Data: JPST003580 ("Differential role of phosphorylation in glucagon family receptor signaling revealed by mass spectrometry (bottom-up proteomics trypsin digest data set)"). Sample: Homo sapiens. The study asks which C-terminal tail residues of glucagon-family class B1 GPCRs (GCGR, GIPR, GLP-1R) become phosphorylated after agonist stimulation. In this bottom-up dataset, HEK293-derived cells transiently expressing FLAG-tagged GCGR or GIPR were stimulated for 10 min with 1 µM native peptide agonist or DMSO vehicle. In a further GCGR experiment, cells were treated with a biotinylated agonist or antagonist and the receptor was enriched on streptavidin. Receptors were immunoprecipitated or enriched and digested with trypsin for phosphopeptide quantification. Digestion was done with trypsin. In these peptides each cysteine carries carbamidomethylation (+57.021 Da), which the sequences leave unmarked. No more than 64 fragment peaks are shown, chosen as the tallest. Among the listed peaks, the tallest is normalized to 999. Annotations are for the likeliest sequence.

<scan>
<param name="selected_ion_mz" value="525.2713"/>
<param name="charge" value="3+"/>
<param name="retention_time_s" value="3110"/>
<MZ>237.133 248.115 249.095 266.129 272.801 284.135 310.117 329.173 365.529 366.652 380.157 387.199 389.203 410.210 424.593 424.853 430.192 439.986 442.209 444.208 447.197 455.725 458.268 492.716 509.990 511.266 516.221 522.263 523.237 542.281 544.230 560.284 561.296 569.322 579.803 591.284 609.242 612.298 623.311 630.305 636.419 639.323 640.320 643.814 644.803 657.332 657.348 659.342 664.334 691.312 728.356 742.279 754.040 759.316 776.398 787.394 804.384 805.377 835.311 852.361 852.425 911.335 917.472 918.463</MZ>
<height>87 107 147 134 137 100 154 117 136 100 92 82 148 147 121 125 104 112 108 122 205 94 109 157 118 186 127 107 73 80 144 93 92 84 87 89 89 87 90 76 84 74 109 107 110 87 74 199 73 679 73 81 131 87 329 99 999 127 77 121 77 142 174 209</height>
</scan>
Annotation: [(284.135, "y2+ +HQ"), (447.197, "y3+ +Y"), (560.284, "y4+ +I"), (657.332, "y5+ +P"), (329.173, "y5++"), (544.230, "b4+"), (691.312, "b5+ +F"), (804.384, "b6+ +L"), (917.472, "b7+ +I"), (640.320, "y5-NH3+"), (387.199, "a3+"), (776.398, "a6+"), (511.266, "int(PIYH)")]
Peptide: EREEFLIPIYHQ
Match confidence: confident
Modified residues: none; Formula: C73H108N18O21; Calculated mass: 1572.7936 Da; Mass error: -1.0 ppm; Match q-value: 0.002; Protein: Acetyl-CoA carboxylase 1 (ACACA, Q13085); Residues: 2170-2181; Termini: one end was not made by the enzyme; Order taken from the database: E1-E4, H11-Q12